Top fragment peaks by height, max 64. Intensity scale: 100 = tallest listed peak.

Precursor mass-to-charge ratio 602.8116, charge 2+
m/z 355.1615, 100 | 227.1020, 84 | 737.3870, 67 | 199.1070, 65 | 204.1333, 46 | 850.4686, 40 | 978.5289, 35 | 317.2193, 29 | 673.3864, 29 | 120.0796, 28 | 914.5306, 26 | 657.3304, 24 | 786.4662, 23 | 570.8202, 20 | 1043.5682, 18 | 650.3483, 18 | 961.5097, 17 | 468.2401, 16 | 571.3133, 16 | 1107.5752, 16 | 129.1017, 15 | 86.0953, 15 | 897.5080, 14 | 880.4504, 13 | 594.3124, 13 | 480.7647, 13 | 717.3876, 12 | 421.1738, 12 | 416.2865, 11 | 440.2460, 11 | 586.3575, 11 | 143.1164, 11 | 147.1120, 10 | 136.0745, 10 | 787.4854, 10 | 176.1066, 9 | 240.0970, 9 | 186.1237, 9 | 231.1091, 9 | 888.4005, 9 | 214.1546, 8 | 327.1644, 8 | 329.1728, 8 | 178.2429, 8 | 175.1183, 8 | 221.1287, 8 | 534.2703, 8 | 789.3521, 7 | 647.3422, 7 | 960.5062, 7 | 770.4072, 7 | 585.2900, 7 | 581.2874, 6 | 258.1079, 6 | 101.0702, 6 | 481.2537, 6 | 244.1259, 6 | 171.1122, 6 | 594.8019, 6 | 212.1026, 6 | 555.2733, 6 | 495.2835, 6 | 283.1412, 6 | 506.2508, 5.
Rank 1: PEQISSM[Oxidation]VLGK 90%
Formula: C51H89N13O18S; Calculated monoisotopic mass: 1203.6169 Da; Precursor mass error: -6.9 ppm; Matched intensity: 75%; Precursor neutral mass: 1203.609 Da; Peptide ends: one end was not made by the enzyme; Residues whose order the peaks leave open: S6-M7
Ion assignments:
m/z 86.0953: immonium L/I
m/z 101.0702: immonium Q
m/z 129.1017: y1-H2O
m/z 143.1164: internal LG-CO
m/z 147.1120: y1
m/z 171.1122: internal LG
m/z 186.1237: y2-H2O
m/z 199.1070: a2
m/z 204.1333: y2
m/z 227.1020: b2
m/z 240.0970: internal EQ-H2O
m/z 258.1079: internal EQ
m/z 317.2193: y3
m/z 327.1644: a3
m/z 355.1615: b3
m/z 416.2865: y4
m/z 421.1738: internal SSM[Oxidation]V
m/z 440.2460: a4
m/z 468.2401: b4
m/z 480.7647: y9-H2O 2+
m/z 481.2537: y9-NH3 2+
m/z 555.2733: b5
m/z 586.3575: y6-CH4SO
m/z 594.3124: p-NH3 2+
m/z 650.3483: y6
m/z 673.3864: y7-CH4SO
m/z 737.3870: y7
m/z 786.4662: y8-CH4SO
m/z 789.3521: b7
m/z 850.4686: y8
m/z 888.4005: b8
m/z 914.5306: y9-CH4SO
m/z 960.5062: y9-H2O
m/z 961.5097: y9-NH3
m/z 978.5289: y9
m/z 1043.5682: y10-CH4SO
m/z 1107.5752: y10

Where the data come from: The sample: organism: Saccharomyces cerevisiae. The enzyme used for digestion was trypsin. Fragmentation mode: HCD.